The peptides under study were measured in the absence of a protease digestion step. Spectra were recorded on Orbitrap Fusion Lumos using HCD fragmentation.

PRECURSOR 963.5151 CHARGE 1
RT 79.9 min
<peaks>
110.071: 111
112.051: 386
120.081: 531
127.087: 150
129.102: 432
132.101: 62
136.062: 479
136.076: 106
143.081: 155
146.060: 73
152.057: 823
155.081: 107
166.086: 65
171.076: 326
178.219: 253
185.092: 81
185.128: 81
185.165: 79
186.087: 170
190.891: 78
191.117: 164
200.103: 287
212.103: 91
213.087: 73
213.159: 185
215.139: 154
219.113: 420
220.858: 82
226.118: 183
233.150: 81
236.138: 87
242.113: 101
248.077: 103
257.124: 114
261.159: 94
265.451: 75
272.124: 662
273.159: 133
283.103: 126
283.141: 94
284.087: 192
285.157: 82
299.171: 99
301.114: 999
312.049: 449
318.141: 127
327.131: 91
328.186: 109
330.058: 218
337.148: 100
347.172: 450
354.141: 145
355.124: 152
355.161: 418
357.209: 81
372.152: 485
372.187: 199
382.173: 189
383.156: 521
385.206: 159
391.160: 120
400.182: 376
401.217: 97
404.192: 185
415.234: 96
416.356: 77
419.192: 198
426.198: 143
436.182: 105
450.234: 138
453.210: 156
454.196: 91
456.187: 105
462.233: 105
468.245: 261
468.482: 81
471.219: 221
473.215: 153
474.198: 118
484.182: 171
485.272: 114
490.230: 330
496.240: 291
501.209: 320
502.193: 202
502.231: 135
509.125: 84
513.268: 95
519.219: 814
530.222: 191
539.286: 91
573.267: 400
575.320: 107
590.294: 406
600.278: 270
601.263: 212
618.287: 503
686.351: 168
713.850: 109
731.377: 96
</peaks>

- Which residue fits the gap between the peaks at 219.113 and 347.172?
  Measured gap 128.059 versus residue mass 128.059: a match to glutamine (Q).

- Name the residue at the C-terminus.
  L/I, that is, leucine or isoleucine.

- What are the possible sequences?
    FAQGDVITL (prob. 99%)

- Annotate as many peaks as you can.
  120.08 → immonium F
132.10 → y1
191.12 → a2
215.14 → y2-H2O
219.11 → b2
233.15 → y2
257.12 → internal AQG
272.12 → internal GDV
301.11 → internal QGD
328.19 → internal DVI
347.17 → b3
372.15 → internal AQGD
385.21 → internal GDVI
400.18 → internal QGDV
404.19 → b4
501.21 → b5-H2O
502.19 → b5-NH3
519.22 → b5
590.29 → a6
600.28 → b6-H2O
601.26 → b6-NH3
618.29 → b6
731.38 → b7

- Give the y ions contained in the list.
  y1 and y2.

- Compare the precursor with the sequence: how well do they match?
  That is an error of +0.5 ppm, since the calculated m/z is 963.5146.

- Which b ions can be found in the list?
  b2, b3, b4, b5, b6 and b7.